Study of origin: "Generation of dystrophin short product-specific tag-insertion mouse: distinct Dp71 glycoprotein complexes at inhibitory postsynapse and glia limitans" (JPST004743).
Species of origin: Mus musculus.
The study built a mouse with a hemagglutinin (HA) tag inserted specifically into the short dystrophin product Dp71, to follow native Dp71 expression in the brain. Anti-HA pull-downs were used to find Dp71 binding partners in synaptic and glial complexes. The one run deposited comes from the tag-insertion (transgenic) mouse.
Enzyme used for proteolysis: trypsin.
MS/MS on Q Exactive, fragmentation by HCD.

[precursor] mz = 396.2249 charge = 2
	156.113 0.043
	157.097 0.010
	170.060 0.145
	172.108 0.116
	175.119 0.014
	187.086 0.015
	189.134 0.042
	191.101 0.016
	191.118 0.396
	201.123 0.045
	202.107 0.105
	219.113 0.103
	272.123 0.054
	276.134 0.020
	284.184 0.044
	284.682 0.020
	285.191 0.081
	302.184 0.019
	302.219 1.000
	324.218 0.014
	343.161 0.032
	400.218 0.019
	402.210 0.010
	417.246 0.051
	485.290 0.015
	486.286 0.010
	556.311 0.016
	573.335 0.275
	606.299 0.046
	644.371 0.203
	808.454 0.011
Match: FAGVDIR(me) (prob. 0.90)
PTMs: methylation on R7
Formula: C36H58N10O10
Calculated monoisotopic mass: 790.4337 Da
Precursor error: +1.9 ppm
Backbone bonds with an ion: 6 of 6
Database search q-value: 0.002
Protein: Small ribosomal subunit protein uS9 (Rps16, P14131)
Residues: 63-69
Protein's organism: Mus musculus
Residues the ladder does not order: none
Assignments: int. GV (157.097), y1-17 (172.108), y1 (189.134), a2 (191.118), b2 (219.113), int. GVD (272.123), b3 (276.134), y2-17 (285.191), y2 (302.219), int. AGVD (343.161), y3-17 (400.218), y3 (417.246), y5-17 (556.311), y5 (573.335), y6 (644.371)